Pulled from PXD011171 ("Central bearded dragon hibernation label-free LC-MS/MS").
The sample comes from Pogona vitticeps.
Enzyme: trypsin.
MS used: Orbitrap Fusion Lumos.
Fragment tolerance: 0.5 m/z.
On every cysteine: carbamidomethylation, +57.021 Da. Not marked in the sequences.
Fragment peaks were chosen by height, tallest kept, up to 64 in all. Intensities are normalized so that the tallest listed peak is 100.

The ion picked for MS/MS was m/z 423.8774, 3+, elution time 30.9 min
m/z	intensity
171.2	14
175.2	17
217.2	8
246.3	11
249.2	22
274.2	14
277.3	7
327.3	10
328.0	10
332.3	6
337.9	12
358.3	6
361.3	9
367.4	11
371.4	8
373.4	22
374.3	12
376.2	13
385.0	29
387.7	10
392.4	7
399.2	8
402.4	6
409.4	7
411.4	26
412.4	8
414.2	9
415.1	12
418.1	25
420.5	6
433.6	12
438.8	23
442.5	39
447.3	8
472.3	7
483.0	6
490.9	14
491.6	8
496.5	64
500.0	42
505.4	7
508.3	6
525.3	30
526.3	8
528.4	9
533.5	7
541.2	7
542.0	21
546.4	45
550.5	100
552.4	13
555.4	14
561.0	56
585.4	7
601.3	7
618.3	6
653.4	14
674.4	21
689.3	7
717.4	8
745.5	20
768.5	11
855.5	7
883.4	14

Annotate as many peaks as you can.
- y9(2+), 550.5
- y8(2+), 500.0
- y7(2+), 442.5
- y4, 525.3
- y6(2+), 385.0
- y3, 411.4
- prec-18(3+), 418.1
- b7(2+), 373.4
- b7, 745.5
- y1, 175.2
- y7, 883.4
- y5, 653.4
- b2, 171.2
- y2, 274.2
- y6, 768.5
- y5(2+), 327.3
- y3+i, 412.4
- y4+i, 526.3
- y4-17, 508.3

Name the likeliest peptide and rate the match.
GLTDDDKNHVR (0.99)